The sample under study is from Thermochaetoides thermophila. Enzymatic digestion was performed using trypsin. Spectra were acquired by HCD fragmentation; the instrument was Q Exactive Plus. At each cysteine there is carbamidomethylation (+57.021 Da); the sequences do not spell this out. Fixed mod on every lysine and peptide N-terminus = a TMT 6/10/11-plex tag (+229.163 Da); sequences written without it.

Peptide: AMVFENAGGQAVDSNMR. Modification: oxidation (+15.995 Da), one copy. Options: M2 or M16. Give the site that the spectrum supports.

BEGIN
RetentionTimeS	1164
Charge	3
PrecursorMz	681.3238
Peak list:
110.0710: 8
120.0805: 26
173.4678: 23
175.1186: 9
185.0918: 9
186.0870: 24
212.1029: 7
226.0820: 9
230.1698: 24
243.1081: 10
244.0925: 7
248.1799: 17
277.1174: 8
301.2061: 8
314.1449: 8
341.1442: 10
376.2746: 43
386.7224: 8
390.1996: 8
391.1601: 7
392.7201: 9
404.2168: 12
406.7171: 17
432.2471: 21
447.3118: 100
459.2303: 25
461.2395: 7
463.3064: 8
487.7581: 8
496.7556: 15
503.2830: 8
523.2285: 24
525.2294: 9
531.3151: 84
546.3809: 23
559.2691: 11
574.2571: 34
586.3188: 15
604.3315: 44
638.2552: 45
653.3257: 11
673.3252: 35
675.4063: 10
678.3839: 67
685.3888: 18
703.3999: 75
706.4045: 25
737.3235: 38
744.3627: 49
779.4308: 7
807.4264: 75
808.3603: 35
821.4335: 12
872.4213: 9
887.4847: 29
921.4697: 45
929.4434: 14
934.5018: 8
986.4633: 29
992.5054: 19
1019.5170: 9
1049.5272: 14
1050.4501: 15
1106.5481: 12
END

Site = M16; peptide = AMVFENAGGQAVDSNM(ox)R. Judged by b3 at 531.3151, b4 at 678.3839 and b5 at 807.4264, the fit is to M16 and not to M2.

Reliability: near certain, 99%
Peak annotations:
175.1186,y1 +R
523.2285,y4 +SNM(ox)
638.2552,y5 +D
737.3235,y6 +V
808.3603,y7 +A
301.2061,b1 +A
432.2471,b2 +M
531.3151,b3 +V
678.3839,b4 +F
807.4264,b5 +E
921.4697,b6 +N
992.5054,b7 +A
1049.5272,b8 +G
1106.5481,b9 +G
459.2303,y4-CH4SO
574.2571,y5-CH4SO
673.3252,y6-CH4SO
744.3627,y7-CH4SO
872.4213,y8-CH4SO
929.4434,y9-CH4SO
986.4633,y10-CH4SO
779.4308,a5
186.0870,internal-AGG
243.1081,internal-NAG
314.1449,internal-AGGQ
391.1601,internal-FEN
120.0805,immonium F
230.1698,tag ion